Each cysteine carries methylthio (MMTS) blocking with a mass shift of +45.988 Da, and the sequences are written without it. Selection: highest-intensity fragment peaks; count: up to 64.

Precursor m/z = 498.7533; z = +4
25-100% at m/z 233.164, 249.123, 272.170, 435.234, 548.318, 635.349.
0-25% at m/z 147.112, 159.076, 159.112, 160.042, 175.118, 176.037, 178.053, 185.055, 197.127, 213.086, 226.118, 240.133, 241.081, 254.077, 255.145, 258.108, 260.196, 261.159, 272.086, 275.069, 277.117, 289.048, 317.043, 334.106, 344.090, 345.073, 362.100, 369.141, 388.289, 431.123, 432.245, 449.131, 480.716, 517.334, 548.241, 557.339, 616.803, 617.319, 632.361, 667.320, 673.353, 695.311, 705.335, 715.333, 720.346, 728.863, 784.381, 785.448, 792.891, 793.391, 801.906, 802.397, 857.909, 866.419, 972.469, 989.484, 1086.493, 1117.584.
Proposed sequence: LFEEQLDKNNEDEKLK - 99%
Chemical formula: C86H138N22O32
Calculated mass: 1990.9848 Da
Observed mass: 1990.984 Da
Residues whose order the peaks leave open: L1-F2, E4-Q5, N9-E11
Fragment ions: 147.112 y1 | 260.196 y2 | 388.289 y3 | 517.334 y4 | 632.361 y5 | 989.484 y8 | 1117.584 y9 | 616.803 y10++ | 673.353 y11++ | 801.906 y13++ | 866.419 y14++ | 261.159 b2 | 972.469 y8-NH3 | 728.863 y12-NH3++ | 792.891 y13-H2O++ | 793.391 y13-NH3++ | 857.909 b14-H2O++ | 233.164 a2

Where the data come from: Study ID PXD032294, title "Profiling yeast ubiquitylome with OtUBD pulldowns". The sample analysed here came from Saccharomyces cerevisiae. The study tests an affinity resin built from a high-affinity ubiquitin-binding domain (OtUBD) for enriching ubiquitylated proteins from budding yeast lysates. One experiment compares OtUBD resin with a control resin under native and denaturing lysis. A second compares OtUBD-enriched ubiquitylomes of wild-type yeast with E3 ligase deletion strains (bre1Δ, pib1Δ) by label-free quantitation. Conditions of this sample: material: whole cell lysate, affinity pulldown eluate; medium: YPD; time: mid-exponential phase. Digestion protease: trypsin. The measurements were made on Q Exactive.